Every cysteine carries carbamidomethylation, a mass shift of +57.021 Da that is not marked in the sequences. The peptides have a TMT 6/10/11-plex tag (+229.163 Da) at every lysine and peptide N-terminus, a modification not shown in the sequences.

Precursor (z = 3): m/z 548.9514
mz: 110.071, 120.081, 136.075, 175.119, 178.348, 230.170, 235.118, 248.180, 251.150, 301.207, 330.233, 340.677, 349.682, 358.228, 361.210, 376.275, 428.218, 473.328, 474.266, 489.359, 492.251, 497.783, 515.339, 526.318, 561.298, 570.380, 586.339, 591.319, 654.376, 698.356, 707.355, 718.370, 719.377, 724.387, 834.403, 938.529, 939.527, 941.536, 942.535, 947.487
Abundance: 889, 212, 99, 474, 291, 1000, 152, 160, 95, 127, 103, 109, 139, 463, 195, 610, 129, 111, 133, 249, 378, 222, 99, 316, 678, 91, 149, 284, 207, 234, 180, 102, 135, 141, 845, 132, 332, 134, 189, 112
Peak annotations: y1 = 175.12, y4 = 474.27, y5 = 561.30, y6 = 698.36, y6^2+ = 349.68, b1 = 361.21, b2 = 492.25, b3 = 591.32, b4 = 719.38, b5 = 834.40, b6 = 947.49, y6-H2O^2+ = 340.68, internal LH = 251.15, immonium H = 110.07, cleaved tag = 230.17
Top hit: MMVQDLHSALDR (confident)
Precursor mass error: -0.2 ppm
Share of listed intensity explained: 53%
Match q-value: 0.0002
Protein: Phosphatidylinositol 4-kinase alpha (PI4KA, P42356)
Location: 1172-1183

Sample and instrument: Species in the dataset: Homo sapiens and Mus musculus. Sample conditions: material: patient-derived xenograft tumor; clinical group: ER-positive breast cancer; fraction: 04. The sample was digested using trypsin. Instrument: LTQ Orbitrap (fragmentation by HCD).